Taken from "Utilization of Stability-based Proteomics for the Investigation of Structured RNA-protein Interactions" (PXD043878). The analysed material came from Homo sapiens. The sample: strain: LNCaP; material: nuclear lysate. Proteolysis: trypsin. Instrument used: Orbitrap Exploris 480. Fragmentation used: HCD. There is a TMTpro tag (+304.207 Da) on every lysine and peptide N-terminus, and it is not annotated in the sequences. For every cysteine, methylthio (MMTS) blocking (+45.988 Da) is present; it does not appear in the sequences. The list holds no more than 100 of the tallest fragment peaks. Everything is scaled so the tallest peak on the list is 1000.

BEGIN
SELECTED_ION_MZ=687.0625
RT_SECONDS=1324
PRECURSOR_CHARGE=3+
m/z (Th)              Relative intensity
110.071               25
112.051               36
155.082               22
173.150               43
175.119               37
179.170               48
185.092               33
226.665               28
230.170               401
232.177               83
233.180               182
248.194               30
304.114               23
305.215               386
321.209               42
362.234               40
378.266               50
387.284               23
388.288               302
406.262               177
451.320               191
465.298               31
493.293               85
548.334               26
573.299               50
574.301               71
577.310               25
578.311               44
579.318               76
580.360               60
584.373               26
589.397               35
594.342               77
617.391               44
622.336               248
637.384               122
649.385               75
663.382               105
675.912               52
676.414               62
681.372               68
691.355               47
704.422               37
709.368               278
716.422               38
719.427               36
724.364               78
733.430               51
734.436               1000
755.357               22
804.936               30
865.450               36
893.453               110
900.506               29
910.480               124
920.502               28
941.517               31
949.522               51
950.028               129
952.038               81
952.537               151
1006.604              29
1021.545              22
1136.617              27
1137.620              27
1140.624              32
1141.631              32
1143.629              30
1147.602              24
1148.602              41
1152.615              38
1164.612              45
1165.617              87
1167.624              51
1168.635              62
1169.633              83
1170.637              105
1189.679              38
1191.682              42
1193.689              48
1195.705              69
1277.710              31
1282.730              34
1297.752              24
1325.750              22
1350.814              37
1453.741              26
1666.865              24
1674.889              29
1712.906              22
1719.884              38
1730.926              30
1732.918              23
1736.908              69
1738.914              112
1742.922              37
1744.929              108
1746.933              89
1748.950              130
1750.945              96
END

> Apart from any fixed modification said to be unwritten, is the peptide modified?
No, none to report.

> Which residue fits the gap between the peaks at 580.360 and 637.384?
Gap: 57.024 | Match: glycine (G) | Residue mass: 57.021

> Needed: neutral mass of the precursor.
Applying (m/z − 1.00728) × 3 yields 2058.166 Da.

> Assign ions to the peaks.
451.320 y1, 580.360 y2, 637.384 y3, 734.436 y4, 1350.814 y7, 675.912 y7^2+, 719.427 y8^2+, 406.262 b1, 493.293 b2, 622.336 b3, 709.368 b4, 893.453 b6, 1325.750 b7, 663.382 b7^2+, 804.936 b10^2+, 716.422 y4-H2O, 691.355 b4-H2O, 378.266 a1, 465.298 a2, 594.342 a3, 681.372 a4, 1297.752 a7, 304.114 SES internal, 617.391 PSK internal, 704.422 SPSK internal, 900.506 PSKPGE internal, 305.215 whole tag, 676.414 y7^2+ isotope

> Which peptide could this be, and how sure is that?
* TSESPSKPGEK (prob. 0.99)